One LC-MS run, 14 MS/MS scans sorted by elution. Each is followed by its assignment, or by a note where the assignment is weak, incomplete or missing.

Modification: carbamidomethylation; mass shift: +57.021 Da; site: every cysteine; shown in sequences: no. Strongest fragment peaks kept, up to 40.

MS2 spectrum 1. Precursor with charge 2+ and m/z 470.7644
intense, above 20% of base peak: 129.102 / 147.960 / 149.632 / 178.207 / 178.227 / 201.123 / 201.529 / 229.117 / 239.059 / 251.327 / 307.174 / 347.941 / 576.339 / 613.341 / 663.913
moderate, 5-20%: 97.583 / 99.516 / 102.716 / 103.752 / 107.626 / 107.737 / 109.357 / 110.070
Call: DLVHSNKK (low)
Peak labels: 229.117 [b2], 201.123 [a2], 613.341 [y5], 129.102 [y1-H2O], 307.174 [y5²⁺], 110.070 [imm. H]

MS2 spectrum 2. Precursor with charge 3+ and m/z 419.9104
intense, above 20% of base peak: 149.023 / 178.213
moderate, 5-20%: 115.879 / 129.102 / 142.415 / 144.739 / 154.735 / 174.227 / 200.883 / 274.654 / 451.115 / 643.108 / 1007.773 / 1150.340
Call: unassigned

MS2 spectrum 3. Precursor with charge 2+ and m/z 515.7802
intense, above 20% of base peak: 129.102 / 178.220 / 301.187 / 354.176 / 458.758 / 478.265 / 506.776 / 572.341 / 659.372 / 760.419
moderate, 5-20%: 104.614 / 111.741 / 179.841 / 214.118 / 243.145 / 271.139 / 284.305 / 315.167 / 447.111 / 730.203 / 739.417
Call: unassigned

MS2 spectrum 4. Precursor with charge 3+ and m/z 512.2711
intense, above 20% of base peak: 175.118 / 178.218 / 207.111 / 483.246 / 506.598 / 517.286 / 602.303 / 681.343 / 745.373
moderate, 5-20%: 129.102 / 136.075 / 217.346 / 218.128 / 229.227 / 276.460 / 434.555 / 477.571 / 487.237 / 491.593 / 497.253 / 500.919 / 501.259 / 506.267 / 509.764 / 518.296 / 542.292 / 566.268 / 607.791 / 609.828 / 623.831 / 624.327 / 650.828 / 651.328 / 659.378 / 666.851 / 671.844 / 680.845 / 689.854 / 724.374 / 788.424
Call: no reliable match

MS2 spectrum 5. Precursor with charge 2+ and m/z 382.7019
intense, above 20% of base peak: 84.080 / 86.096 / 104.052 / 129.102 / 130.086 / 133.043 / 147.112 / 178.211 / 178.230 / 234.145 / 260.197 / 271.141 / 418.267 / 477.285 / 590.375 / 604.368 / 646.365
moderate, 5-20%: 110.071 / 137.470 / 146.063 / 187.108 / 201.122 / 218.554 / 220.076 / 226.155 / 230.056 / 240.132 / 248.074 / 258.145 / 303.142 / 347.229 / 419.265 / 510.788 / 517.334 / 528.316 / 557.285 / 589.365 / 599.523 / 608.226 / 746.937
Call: CSVASIK (very high)
Modifications: only the fixed ones; Mass error: -0.8 ppm; Species: Homo sapiens
Peak labels: 129.102 [y1-H2O], 84.080 [imm. K-NH3], 147.112 [y1], 86.096 [imm. L/I], 418.267 [y4], 130.086 [y1-NH3], 133.043 [a1], 260.197 [y2], 604.368 [y6], 517.334 [y5], 347.229 [y3], 240.132 [SVA-H2O internal], 248.074 [b2], 220.076 [a2], 201.122 [y4-NH3²⁺], 258.145 [SVA internal]

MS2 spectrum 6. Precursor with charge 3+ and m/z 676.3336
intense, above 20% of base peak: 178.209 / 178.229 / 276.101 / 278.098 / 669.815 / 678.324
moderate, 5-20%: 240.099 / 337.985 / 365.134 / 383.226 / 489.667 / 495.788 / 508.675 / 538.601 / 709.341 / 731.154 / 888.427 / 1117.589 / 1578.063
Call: not identified

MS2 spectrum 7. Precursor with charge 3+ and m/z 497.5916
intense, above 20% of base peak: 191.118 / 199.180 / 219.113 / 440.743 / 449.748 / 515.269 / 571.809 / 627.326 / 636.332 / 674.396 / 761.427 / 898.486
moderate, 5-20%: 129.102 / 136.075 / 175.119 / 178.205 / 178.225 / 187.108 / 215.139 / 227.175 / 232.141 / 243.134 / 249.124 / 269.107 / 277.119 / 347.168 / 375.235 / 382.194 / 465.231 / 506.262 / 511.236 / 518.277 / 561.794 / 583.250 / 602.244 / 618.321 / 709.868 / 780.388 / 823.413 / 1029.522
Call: none found

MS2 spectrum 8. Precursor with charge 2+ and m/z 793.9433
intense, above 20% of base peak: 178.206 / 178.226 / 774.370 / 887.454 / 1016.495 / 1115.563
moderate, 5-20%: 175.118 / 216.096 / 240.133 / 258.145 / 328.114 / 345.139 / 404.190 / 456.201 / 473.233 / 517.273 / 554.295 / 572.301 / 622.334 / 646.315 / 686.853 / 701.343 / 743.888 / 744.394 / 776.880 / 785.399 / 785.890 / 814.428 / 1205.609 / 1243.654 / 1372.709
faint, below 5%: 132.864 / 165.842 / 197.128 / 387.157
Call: no confident match
Several fragments fit a peptide of similar m/z: TNEKVELQELNDR/2 at m/z 794.40, with 175.118 [y1], 216.096 [b2], 345.139 [b3], 404.190 [y3], 473.233 [b4], 517.273 [y4], 572.301 [b5], 646.315 [y5], 701.343 [b6], 774.370 [y6], 814.428 [b7], 887.454 [y7], 1016.495 [y8], 1115.563 [y9], 1372.709 [y11]

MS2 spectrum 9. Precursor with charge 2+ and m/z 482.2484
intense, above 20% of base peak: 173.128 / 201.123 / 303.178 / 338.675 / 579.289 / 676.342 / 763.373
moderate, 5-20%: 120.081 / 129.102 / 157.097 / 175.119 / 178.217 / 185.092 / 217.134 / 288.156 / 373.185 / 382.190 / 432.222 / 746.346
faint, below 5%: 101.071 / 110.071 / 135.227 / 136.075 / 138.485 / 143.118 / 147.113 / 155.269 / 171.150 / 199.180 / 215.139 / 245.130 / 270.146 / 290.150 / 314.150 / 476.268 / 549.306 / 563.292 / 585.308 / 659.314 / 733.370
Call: not identified

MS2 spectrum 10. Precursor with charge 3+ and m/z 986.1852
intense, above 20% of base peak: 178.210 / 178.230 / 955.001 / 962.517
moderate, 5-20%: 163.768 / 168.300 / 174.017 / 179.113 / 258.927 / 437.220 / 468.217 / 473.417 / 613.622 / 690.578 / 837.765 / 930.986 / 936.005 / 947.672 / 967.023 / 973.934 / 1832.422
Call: unassigned

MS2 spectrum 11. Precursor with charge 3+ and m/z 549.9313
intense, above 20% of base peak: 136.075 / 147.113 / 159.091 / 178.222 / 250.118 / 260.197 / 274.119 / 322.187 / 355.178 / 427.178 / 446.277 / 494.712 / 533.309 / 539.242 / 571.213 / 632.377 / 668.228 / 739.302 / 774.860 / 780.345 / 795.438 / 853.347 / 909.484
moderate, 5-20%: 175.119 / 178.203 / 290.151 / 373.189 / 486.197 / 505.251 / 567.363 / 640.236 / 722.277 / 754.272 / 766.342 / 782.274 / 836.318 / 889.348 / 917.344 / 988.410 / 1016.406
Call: none found

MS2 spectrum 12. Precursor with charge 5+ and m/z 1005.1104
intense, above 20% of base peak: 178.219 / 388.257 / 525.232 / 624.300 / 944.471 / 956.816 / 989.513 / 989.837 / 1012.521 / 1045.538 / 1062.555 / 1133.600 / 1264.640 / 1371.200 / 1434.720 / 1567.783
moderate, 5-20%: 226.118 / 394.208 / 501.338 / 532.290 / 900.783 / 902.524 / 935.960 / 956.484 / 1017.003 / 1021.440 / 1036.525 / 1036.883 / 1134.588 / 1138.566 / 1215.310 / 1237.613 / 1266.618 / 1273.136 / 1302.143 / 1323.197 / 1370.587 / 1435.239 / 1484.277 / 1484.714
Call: unknown

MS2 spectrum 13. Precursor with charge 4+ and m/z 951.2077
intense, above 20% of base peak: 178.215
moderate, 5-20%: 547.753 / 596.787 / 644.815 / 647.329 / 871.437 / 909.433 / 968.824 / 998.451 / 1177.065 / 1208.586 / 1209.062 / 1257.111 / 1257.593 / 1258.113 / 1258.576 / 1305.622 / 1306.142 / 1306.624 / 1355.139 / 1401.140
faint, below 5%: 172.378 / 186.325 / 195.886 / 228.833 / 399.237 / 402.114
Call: unassigned

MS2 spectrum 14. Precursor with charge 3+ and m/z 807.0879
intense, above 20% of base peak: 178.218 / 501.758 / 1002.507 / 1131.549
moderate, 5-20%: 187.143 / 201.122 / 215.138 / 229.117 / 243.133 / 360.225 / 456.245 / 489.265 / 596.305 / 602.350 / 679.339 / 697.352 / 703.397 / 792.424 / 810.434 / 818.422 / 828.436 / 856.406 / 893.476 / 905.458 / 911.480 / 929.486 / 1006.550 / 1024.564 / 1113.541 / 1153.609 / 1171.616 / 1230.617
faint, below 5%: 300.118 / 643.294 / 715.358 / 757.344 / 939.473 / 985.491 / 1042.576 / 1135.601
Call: unassigned

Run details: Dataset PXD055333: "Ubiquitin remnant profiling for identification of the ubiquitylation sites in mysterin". Species: Homo sapiens. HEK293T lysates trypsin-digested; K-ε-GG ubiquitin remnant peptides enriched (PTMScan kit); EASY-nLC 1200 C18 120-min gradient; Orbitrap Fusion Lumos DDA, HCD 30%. Sample details: strain: HEK293T; material: cells; genotype: mysterin RING finger and ATPase mutant (H4014N/K2426A/K2775A) overexpression; extract: K-ε-GG ubiquitin remnant peptide enrichment. Proteins were proteolysed with trypsin. Acquisition details: instrument Orbitrap Fusion Lumos, fragmentation HCD.